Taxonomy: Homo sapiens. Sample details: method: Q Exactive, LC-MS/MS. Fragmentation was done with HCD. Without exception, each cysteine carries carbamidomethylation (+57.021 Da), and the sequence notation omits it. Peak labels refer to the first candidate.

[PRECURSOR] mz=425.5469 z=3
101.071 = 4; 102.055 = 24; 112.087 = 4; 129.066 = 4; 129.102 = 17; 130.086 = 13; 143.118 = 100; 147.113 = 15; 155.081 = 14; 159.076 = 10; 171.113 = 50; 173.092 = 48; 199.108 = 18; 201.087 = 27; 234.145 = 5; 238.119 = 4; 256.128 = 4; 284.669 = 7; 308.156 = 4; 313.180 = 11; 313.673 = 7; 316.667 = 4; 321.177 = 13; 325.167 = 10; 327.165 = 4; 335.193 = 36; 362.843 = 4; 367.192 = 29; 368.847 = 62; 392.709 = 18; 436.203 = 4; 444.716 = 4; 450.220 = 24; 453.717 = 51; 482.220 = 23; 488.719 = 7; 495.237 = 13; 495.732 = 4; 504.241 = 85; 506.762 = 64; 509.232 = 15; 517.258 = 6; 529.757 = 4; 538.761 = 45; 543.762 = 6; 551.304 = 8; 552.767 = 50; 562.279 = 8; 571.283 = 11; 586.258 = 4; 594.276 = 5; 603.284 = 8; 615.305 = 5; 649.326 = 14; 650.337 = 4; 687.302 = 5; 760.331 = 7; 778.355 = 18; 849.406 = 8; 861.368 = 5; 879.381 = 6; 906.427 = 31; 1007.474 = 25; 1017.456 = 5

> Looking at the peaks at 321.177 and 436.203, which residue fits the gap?
The residue matching the gap of 115.026 is aspartate (D), residue mass 115.027.

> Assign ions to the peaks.
101.07 GA-CO internal; 102.06 immonium E; 112.09 immonium R-NH3; 129.07 GA internal; 129.10 y1-H2O+; 130.09 y1-NH3+; 143.12 a2+; 147.11 y1+; 159.08 TG internal; 171.11 b2+; 173.09 AE-CO internal; 199.11 PT internal; 201.09 AE internal; 234.15 y2+; 238.12 PTG-H2O internal; 256.13 PTG internal; 321.18 y3+; 325.17 y6++; 327.17 PTGA internal; 368.85 y11+++; 436.20 y4+; 444.72 y9-H2O++; 453.72 y9++; 495.24 y10-H2O++; 495.73 y10-NH3++; 504.24 y10++; 543.76 y11-H2O++; 552.77 y11++; 649.33 y6+; 849.41 y8+; 906.43 y9+; 1007.47 y10+

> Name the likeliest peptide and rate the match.
GLPTGAEGRDSSK
ID confidence: 0.99